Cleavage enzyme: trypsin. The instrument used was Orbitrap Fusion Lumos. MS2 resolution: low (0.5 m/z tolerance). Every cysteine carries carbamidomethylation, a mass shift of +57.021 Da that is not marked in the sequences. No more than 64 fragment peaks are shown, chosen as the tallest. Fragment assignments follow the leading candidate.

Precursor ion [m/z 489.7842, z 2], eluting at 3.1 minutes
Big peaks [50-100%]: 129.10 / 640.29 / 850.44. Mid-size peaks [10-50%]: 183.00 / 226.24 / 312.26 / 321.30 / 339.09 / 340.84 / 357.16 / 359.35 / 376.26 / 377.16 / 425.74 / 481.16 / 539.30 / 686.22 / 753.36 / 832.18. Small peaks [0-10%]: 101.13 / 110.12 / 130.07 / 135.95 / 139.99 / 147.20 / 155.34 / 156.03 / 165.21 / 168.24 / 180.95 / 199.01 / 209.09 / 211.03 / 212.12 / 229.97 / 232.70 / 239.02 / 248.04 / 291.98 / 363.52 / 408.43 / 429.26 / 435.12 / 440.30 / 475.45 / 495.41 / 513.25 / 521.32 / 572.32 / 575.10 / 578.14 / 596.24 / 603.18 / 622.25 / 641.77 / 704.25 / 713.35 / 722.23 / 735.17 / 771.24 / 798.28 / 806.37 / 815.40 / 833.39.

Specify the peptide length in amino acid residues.
Residue count: 8.

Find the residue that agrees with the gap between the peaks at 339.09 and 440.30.
The residue matching the gap of 101.21 is threonine (T), residue mass 101.05.

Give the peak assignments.
147.20 = y1 +K | 248.04 = y2 +T | 376.26 = y3 +Q | 539.30 = y4 +Y | 640.29 = y5 +T | 753.36 = y6 +L | 850.44 = y7 +P | 425.74 = y7 2+ | 226.24 = b2 +KP | 339.09 = b3 +L | 440.30 = b4 +T | 603.18 = b5 +Y | 129.10 = y1-H2O | 521.32 = y4-H2O | 622.25 = y5-H2O | 209.09 = b2-NH3 | 321.30 = b3-H2O | 713.35 = b6-H2O | 815.40 = b7-NH3 | 101.13 = a1 | 135.95 = Y immonium

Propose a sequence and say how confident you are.
KPLTYQTK
ID confidence: almost certain